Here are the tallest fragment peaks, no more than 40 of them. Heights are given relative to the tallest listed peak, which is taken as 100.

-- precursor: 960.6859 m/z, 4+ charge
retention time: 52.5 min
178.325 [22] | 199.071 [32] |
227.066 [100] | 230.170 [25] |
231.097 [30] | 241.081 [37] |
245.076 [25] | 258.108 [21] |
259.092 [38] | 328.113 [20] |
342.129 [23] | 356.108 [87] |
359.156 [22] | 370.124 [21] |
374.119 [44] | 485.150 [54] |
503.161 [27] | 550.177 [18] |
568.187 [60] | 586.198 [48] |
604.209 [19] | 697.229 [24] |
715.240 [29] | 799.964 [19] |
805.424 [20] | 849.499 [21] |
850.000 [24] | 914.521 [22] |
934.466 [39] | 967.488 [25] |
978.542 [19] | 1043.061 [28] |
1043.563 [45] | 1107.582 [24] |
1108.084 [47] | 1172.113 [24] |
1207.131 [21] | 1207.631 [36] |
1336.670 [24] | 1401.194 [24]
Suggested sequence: [Acetyl]-SDEET[Phospho]EQVEEEAQEEEEVQEEEK[TMT6plex]PRPK[TMT6plex] - 70% or [Acetyl]-S[Phospho]DEETEQVEEEAQEEEEVQEEEK[TMT6plex]PRPK[TMT6plex] - 15%
The doubt is over which residue is modified.
Protein: Troponin T, fast skeletal muscle (Tnnt3, A2A6J0); Observed mass: 3838.714 Da
What each peak is (top candidate):
227.066,b2-H2O
230.170,intact tag
231.097,int EE-CO
241.081,int EE-H2O
245.076,b2
258.108,int EQ
259.092,int EE
356.108,b3-H2O
374.119,b3
485.150,b4-H2O
503.161,b4
586.198,b5-H3PO4
715.240,b6-H3PO4
799.964,y9²⁺
849.499,y10²⁺
850.000,y10²⁺ iso1
978.542,y12²⁺
1043.061,y13²⁺
1043.563,y13²⁺ iso1
1107.582,y14²⁺
1108.084,y14²⁺ iso1
1207.131,y16²⁺
1207.631,y16²⁺ iso1

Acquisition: Sample from Mus musculus. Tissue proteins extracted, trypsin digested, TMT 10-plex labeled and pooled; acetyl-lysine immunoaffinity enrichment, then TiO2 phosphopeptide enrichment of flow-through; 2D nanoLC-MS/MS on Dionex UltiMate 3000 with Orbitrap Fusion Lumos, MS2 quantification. Recorded for this sample: strain: C57BL/6J; material: quadriceps muscle; extract: TiO2 phosphopeptide enrichment (acetyl-lysine flow-through); sex: female; mixed groups: young, aged, aged + Corylin, pooled reference. The proteins were cleaved with trypsin. The experiment used Orbitrap Fusion Lumos as its mass spectrometer.